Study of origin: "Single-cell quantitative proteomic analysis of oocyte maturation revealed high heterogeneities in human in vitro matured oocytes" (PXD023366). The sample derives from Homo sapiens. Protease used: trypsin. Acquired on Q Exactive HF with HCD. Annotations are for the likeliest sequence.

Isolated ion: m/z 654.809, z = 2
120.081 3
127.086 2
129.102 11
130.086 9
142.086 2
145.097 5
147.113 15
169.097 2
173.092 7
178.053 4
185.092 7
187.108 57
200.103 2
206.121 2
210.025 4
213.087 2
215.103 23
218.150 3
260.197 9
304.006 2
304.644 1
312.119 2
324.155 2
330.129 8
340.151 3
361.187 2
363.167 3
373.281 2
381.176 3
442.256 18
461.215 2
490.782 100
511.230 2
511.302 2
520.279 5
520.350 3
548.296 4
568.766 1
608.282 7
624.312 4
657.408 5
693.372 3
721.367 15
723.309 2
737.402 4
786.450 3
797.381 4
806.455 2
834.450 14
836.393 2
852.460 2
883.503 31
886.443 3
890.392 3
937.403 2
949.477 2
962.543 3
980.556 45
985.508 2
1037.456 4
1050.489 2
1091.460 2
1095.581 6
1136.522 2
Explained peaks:
  120.081 Imm-F
  129.102 y1-H2O
  130.086 y1-NH3
  145.097 a2
  147.113 y1
  173.092 b2
  218.150 y2
  568.766 y10^2+
  890.392 y8
  1037.456 y9
  1091.460 b10
  1136.522 y10
Top hit: TAVFGFETSEAK and a sodium ion in place of a proton (+21.982 Da), position not fixed by the fragments
Match confidence: low, 40%
Could also be: other [low, 60%]